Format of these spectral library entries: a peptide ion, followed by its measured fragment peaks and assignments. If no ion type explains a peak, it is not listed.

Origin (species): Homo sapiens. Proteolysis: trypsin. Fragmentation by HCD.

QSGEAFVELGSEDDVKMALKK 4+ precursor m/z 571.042
101.071	7	a1
102.055	49	imm E
120.081	70	imm F
127.050	5	int. SG-H2O
129.102	92	y1-H2O
130.086	19	y1-NH3
143.117	10	int. LG-CO
145.061	7	int. SG
147.113	34	y1
171.113	14	int. LG
187.071	10	int. GE
199.071	7	b2-NH3
201.087	3	int. EA
201.123	19	int. VE-CO
216.098	5	b2
217.082	5	int. SE
229.118	19	int. VE
256.093	8	b3-NH3
258.108	13	int. GEA
274.105	5	int. SGE
275.208	15	y2
345.140	8	int. SGEA
384.151	6	b4-H2O
385.135	8	b4-NH3
388.291	5	y3
402.161	5	b4
455.185	6	b5-H2O
456.173	22	b5-NH3
459.328	8	y4
473.196	12	b5
524.291	7	y9++
588.816	8	y10++
590.365	11	y5
592.273	6	a6
602.254	19	b6-H2O
603.240	16	b6-NH3
620.266	25	b6
632.334	20	y11++
651.839	13	y12-H2O++
652.340	15	y12-H2O++ M+1
660.845	100	y12++
701.321	8	b7-H2O
717.387	38	y13++
718.371	13	y20+++
719.334	12	b7
772.903	18	y14-H2O++
781.907	21	y14++
817.526	8	y7
830.362	7	b8-H2O
848.379	17	b8
932.555	5	y8
1047.583	6	y9
Match probability: 0.99